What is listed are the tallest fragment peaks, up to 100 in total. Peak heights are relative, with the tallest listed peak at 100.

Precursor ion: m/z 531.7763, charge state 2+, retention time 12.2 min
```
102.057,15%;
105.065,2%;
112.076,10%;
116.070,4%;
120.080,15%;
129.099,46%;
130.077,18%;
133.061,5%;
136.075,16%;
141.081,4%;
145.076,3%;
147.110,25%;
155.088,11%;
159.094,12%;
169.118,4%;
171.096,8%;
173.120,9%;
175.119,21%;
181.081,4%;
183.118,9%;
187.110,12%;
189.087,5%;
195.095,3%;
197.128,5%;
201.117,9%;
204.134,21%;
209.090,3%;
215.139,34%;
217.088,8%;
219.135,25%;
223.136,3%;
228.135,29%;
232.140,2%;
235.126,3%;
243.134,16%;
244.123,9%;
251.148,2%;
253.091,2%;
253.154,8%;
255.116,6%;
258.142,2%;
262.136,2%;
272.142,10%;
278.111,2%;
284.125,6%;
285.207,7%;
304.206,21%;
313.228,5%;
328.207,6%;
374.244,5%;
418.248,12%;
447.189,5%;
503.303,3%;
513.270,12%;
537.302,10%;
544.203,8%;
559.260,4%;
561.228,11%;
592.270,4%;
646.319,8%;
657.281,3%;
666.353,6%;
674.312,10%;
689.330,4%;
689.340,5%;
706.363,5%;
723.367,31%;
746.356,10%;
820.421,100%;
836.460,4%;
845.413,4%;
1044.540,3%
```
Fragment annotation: y(1) = 147.11, y(3) = 374.24, y(4) = 537.30, y(5) = 666.35, y(6) = 723.37, y(7) = 820.42, b(2) = 243.13, a(2) = 215.14, int. EPG = 284.13, int. PGEY = 447.19, int. PGEYN = 561.23, int. PGEYNI = 674.31, imm(E) = 102.06, imm(Y) = 136.08
Top candidate: IEPGEYNIK, probability 99%
Chemical formula: C48H75N11O16 | Calculated monoisotopic mass: 1061.5393 Da | Backbone bonds with an ion: 6 of 8 | Measured neutral mass: 1061.538 Da | Cleavage: one end was not made by the enzyme

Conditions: The protease here was trypsin.